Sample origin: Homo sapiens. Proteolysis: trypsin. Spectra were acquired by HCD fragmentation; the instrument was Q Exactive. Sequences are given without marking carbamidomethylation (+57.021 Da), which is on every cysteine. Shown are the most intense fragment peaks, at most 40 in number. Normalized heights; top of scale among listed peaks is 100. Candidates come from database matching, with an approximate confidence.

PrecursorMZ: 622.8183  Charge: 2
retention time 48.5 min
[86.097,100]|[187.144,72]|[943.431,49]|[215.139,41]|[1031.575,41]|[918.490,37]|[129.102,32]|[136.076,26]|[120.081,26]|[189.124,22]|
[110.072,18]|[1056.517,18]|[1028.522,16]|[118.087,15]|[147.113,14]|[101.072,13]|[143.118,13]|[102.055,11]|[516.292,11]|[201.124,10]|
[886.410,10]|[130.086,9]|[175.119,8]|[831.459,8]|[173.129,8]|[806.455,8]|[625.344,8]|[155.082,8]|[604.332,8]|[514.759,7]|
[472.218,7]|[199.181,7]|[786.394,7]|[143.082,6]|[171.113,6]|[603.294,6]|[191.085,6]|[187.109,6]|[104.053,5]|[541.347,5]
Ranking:
* SMVREPGEGLAV (0.85)
* other (0.15)
Formula: C52H89N15O18S; Calculated mass: 1243.6231 Da; Error: -0.8 ppm; Matched intensity: 37%; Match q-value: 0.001; From protein: Procollagen C-endopeptidase enhancer 1 (PCOLCE, Q15113); Residues: 345-356; Peptide ends: one end was not made by the enzyme
Annotated peaks: immonium L/I 86.10; immonium E 102.06; immonium M 104.05; y1 118.09; y2-H2O 171.11; y2 189.12; a2 191.09; b9(2+) 472.22; b5 603.29; b8 886.41; b9 943.43; a10 1028.52; b10 1056.52